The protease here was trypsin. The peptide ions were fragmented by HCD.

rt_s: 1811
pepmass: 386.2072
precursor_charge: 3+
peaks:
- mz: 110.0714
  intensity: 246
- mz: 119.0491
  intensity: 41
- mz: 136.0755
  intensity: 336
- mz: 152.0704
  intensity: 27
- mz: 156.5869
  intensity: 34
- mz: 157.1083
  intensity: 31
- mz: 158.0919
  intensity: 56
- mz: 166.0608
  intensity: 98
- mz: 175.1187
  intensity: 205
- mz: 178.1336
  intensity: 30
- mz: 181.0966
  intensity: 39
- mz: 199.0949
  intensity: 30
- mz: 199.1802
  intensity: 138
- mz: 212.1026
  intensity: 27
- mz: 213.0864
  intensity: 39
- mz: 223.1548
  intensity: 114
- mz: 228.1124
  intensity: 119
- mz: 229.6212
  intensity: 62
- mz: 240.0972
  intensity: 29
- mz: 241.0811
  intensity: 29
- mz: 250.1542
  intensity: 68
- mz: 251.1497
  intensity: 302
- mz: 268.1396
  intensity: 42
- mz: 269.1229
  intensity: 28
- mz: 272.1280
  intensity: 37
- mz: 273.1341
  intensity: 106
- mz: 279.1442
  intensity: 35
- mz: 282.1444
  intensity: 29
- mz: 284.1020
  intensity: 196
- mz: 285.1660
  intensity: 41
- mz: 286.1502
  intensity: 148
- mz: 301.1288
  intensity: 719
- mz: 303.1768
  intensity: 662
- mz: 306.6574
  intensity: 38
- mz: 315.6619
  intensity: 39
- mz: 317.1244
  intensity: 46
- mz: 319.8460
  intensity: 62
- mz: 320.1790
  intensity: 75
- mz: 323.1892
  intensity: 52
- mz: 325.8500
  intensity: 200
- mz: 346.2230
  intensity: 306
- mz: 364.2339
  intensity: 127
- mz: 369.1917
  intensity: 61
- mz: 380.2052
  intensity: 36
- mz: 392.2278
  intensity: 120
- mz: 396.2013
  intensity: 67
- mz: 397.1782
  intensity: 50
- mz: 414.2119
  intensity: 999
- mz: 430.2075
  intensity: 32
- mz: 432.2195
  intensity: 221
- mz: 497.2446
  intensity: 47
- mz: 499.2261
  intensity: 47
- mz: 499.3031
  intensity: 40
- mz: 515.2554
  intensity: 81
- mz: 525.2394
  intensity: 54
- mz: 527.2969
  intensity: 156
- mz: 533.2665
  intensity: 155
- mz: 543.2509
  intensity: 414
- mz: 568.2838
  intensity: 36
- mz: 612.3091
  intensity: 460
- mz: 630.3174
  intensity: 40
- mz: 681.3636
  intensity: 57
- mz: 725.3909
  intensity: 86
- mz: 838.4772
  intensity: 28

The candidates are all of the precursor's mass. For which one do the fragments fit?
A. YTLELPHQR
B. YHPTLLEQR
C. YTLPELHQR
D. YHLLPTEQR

YHLLPTEQR, candidate D. Looking at matched b and y ions, we get 2 for A, 8 for B, 2 for C and 10 for D.

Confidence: firm
What each peak is: 175.1187 y1 | 303.1768 y2 | 432.2195 y3 | 533.2665 y4 | 630.3174 y5 | 315.6619 y5 2+ | 301.1288 b2 | 414.2119 b3 | 527.2969 b4 | 725.3909 b6 | 157.1083 y1-H2O | 158.0919 y1-NH3 | 285.1660 y2-H2O | 286.1502 y2-NH3 | 515.2554 y4-H2O | 612.3091 y5-H2O | 306.6574 y5-H2O 2+ | 838.4772 y7-H2O | 396.2013 b3-H2O | 273.1341 a2 | 499.3031 a4 | 380.2052 precursor-H2O 3+ | 223.1548 int. HL-CO | 251.1497 int. HL | 364.2339 int. HLL | 110.0714 imm H | 136.0755 imm Y